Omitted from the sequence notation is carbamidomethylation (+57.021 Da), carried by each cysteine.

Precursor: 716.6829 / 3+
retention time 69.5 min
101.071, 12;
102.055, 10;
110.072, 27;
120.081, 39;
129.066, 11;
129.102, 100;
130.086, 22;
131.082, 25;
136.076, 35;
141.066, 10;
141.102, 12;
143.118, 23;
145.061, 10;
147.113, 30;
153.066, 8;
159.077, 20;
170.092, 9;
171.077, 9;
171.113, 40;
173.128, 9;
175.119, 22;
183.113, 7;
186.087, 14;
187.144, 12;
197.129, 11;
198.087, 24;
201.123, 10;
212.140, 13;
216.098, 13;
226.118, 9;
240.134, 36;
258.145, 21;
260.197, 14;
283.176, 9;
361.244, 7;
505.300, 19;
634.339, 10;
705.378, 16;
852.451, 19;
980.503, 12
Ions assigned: 101.07 imm Q, 102.06 imm E, 120.08 imm F, 129.07 int. AG, 129.10 y1-H2O, 130.09 y1-NH3, 131.08 int. SA-CO, 141.07 int. SA-H2O, 143.12 a2, 145.06 int. GS, 147.11 y1, 159.08 int. SA, 171.11 b2, 186.09 int. AGG, 198.09 int. GSA-H2O, 216.10 int. GSA, 240.13 b3-H2O, 258.15 b3, 260.20 y2, 361.24 y3, 505.30 y5, 634.34 y6, 705.38 y7, 852.45 y8, 980.50 y9
Putative peptide: LGSAGGTDFSM[Oxidation]KQFAEGSTLK - 99%
PTMs: oxidation on M11 | Formula: C92H146N24O33S | Intensity explained: 73% | Measured neutral mass: 2147.027 Da

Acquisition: Sample origin: Homo sapiens. Recorded for this sample: strain: HUVEC (primary human umbilical vein endothelial cells); material: endothelial cells; extract: cytoplasmic protein fraction; treatment: untreated control; method: Q Exactive, data-dependent acquisition, label-free. Protease for the digest: trypsin. Frag. method: HCD.